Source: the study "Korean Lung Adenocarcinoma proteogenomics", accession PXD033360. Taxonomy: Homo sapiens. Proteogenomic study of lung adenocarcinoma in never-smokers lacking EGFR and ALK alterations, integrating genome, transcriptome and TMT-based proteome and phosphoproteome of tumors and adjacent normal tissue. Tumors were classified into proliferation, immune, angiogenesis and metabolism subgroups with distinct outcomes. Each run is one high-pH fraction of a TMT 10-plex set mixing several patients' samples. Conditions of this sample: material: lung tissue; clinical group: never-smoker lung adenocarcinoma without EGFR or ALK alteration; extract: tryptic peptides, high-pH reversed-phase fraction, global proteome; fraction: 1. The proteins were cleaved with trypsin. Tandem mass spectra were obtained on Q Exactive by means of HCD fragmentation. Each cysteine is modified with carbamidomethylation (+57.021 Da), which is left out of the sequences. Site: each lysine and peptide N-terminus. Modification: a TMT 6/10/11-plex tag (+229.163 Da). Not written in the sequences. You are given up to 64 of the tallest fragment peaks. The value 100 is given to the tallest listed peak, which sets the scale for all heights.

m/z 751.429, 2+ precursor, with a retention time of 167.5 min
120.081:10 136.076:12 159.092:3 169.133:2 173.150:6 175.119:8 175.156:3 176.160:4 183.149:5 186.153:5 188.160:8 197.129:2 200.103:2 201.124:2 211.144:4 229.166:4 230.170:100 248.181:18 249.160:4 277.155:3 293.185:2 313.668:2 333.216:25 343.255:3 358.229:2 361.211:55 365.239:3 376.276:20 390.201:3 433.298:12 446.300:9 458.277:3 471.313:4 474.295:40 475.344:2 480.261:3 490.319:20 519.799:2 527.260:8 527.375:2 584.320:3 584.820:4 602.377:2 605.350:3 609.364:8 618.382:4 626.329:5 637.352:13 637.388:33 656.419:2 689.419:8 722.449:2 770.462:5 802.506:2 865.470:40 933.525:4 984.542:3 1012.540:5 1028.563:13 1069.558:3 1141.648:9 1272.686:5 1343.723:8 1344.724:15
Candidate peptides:
1. MLYLDFGGK | 0.99
Mods: only the fixed ones
Theoretical neutral mass: 1500.8416 Da
Explained intensity: 68%
Cleavages seen: 6 of 8
Protein: Beta-1-syntrophin (SNTB1, Q13884)
Position in protein: 496-504
Neutral mass: 1500.843 Da
Order not fixed by the main ion series: Y3-D5
Assigned peaks:
120.081 10 immonium F
136.076 12 immonium Y
159.092 3 unknown
169.133 2 unknown
173.150 6 unknown
175.119 8 unknown
175.156 3 unknown
176.160 4 unknown
183.149 5 unknown
186.153 5 unknown
188.160 8 unknown
197.129 2 unknown
200.103 2 unknown
201.124 2 unknown
211.144 4 unknown
229.166 4 unknown
230.170 100 intact tag
248.181 18 unknown
249.160 4 int. LY-CO
277.155 3 int. LY
293.185 2 unknown
313.668 2 unknown
333.216 25 a1
343.255 3 unknown
358.229 2 unknown
361.211 55 b1
365.239 3 unknown
376.276 20 y1
390.201 3 unknown
433.298 12 y2
446.300 9 a2
458.277 3 unknown
471.313 4 unknown
474.295 40 b2
475.344 2 unknown
480.261 3 unknown
490.319 20 y3
519.799 2 unknown
527.260 8 unknown
527.375 2 unknown
584.320 3 unknown
584.820 4 unknown
602.377 2 unknown
605.350 3 unknown
609.364 8 a3
618.382 4 unknown
626.329 5 unknown
637.352 13 unknown
637.388 33 y4
656.419 2 unknown
689.419 8 unknown
722.449 2 unknown
770.462 5 unknown
802.506 2 unknown
865.470 40 b5
933.525 4 unknown
984.542 3 a6
1012.540 5 b6
1028.563 13 y7
1069.558 3 b7
1141.648 9 y8
1272.686 5 unknown
1343.723 8 unknown
1344.724 15 unknown